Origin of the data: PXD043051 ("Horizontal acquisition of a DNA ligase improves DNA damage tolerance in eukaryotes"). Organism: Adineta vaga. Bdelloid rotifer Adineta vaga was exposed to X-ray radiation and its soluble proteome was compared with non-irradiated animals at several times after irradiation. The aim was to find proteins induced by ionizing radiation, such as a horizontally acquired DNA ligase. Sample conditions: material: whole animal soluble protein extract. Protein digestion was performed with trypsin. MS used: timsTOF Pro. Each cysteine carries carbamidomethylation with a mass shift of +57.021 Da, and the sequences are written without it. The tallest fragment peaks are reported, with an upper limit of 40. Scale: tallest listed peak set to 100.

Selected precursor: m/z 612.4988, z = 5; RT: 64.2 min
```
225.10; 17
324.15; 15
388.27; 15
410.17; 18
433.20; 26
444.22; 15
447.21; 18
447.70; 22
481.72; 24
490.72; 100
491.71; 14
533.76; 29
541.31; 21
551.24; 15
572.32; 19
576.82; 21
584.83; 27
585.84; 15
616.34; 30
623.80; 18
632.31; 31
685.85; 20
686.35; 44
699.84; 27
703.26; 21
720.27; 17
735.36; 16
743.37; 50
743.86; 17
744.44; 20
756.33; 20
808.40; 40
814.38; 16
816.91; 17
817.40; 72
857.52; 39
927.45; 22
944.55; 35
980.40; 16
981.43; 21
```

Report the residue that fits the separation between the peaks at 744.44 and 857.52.
That is a gap of 113.08, so it matches leucine or isoleucine (L/I) (residue mass 113.08).

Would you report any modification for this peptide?
No, none to report.

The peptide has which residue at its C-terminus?
Arginine, symbol R.

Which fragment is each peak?
* 225.10 = int(HS)
* 490.72 = b8++
* 541.31 = y9++
* 584.83 = y10++
* 616.34 = y5
* 623.80 = b11-NH3++
* 632.31 = b11++
* 685.85 = y12++
* 743.37 = y13++
* 744.44 = y6
* 756.33 = b6
* 808.40 = y14-NH3++
* 857.52 = y7
* 944.55 = y8

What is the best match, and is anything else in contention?
FLEHNDHSIIGYFDSDSHSLKNDLVR (prob. 99%)

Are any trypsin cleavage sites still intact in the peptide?
The peptide has 1, after K21.

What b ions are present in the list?
b6, b8 and b11.

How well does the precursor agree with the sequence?
The theoretical m/z is 612.4989, which gives an error of -0.1 ppm.

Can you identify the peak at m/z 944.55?
The signal at m/z 944.55 corresponds to y8, namely the last 8 residues (SLKNDLVR), charge 1+.